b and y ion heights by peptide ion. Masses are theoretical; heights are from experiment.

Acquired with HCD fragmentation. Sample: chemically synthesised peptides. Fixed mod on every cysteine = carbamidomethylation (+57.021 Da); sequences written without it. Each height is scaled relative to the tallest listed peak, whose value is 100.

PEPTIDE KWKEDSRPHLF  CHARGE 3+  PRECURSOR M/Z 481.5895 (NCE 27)
    166.086 ... 42 (y1)
    279.170 ... 15 (y2)
    315.182 ... 5 (b2)
    378.711 ... 90 (y6^2)
    564.793 ... 25 (y9^2)
    582.799 ... 100 (b9^2)
    639.341 ... 23 (b10^2)
    657.833 ... 42 (y10^2)
    687.346 ... 41 (b5)
    756.415 ... 5 (y6)
    871.442 ... 4 (y7)
    1000.485 ... 9 (y8)

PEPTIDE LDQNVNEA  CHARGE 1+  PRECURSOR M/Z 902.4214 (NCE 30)
    229.118 ... 13 (b2)
    333.140 ... 15 (y3)
    357.177 ... 53 (b3)
    471.220 ... 96 (b4)
    570.288 ... 100 (b5)
    684.331 ... 11 (b6)
    813.374 ... 27 (b7)

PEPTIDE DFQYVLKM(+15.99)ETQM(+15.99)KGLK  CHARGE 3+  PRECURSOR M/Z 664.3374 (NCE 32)
    147.113 ... 19 (y1)
    260.197 ... 4 (y2)
    263.103 ... 51 (b2)
    317.218 ... 17 (y3)
    391.161 ... 40 (b3)
    411.231 ... 9 (y7^2)
    445.313 ... 6 (y4)
    549.270 ... 9 (y9^2)
    554.225 ... 17 (b4)
    592.349 ... 6 (y5)
    613.318 ... 26 (y10^2)
    653.293 ... 9 (b5)
    669.860 ... 49 (y11^2)
    719.394 ... 45 (y12^2)
    720.407 ... 17 (y6)
    766.377 ... 2 (b6)
    800.925 ... 100 (y13^2)
    821.455 ... 11 (y7)
    864.955 ... 34 (y14^2)
    950.498 ... 11 (y8)
    1097.533 ... 11 (y9)
    1225.628 ... 6 (y10)
    1338.712 ... 2 (y11)

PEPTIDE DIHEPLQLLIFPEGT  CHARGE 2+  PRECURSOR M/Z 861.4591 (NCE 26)
    229.118 ... 1 (b2)
    306.130 ... 1 (y3)
    403.182 ... 100 (y4)
    473.753 ... 1 (b8^2)
    495.220 ... 10 (b4)
    530.295 ... 8 (b9^2)
    550.251 ... 49 (y5)
    586.837 ... 6 (b10^2)
    660.372 ... 3 (b11^2)
    663.335 ... 4 (y6)
    705.357 ... 2 (b6)
    708.898 ... 1 (b12^2)
    776.419 ... 3 (y7)
    801.930 ... 2 (b14^2)
    833.415 ... 5 (b7)
    946.499 ... 8 (b8)
    1059.583 ... 14 (b9)
    1172.667 ... 34 (b10)
    1319.736 ... 34 (b11)

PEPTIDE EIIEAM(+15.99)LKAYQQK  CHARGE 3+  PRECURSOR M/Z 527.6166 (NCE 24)
    243.134 ... 13 (b2)
    439.758 ... 2 (y7^2)
    513.276 ... 8 (y8^2)
    548.795 ... 41 (y9^2)
    566.293 ... 2 (y4)
    613.316 ... 100 (y10^2)
    637.330 ... 4 (y5)
    669.858 ... 82 (y11^2)
    726.400 ... 1 (y12^2)

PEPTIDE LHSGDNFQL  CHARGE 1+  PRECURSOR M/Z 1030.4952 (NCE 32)
    251.150 ... 100 (b2)
    260.160 ... 7 (y2)
    338.182 ... 37 (b3)
    510.231 ... 19 (b5)
    624.274 ... 30 (b6)
    771.342 ... 53 (b7)
    780.352 ... 11 (y7)
    899.401 ... 51 (b8)
    917.411 ... 48 (y8)

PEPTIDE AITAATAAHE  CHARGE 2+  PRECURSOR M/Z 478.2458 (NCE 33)
    148.060 ... 6 (y1)
    185.128 ... 55 (b2)
    285.119 ... 56 (y2)
    286.176 ... 23 (b3)
    356.156 ... 21 (y3)
    386.185 ... 8 (y8^2)
    427.194 ... 20 (y4)
    528.241 ... 29 (y5)
    599.278 ... 80 (y6)
    670.315 ... 45 (y7)
    771.363 ... 100 (y8)

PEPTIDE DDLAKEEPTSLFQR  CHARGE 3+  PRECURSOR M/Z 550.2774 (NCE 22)
    175.119 ... 7 (y1)
    225.627 ... 3 (y3^2)
    231.061 ... 33 (b2)
    282.169 ... 10 (y4^2)
    303.178 ... 17 (y2)
    325.685 ... 17 (y5^2)
    344.145 ... 23 (b3)
    401.185 ... 7 (b7^2)
    415.182 ... 10 (b4)
    424.735 ... 50 (y7^2)
    449.711 ... 13 (b8^2)
    450.246 ... 100 (y3)
    500.235 ... 23 (b9^2)
    543.751 ... 7 (b10^2)
    563.330 ... 40 (y4)
    600.293 ... 7 (b11^2)
    617.825 ... 13 (y10^2)
    650.362 ... 97 (y5)
    653.344 ... 60 (y11^2)
    672.320 ... 3 (b6)
    709.886 ... 50 (y12^2)
    751.410 ... 20 (y6)
    801.362 ... 50 (b7)
    848.462 ... 10 (y7)
    999.463 ... 10 (b9)
    1086.495 ... 10 (b10)

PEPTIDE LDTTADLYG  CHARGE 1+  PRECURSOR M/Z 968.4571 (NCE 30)
    229.118 ... 41 (b2)
    239.103 ... 23 (y2)
    330.166 ... 36 (b3)
    352.187 ... 3 (y3)
    431.214 ... 11 (b4)
    502.251 ... 27 (b5)
    617.278 ... 100 (b6)
    730.362 ... 30 (b7)
    893.425 ... 5 (b8)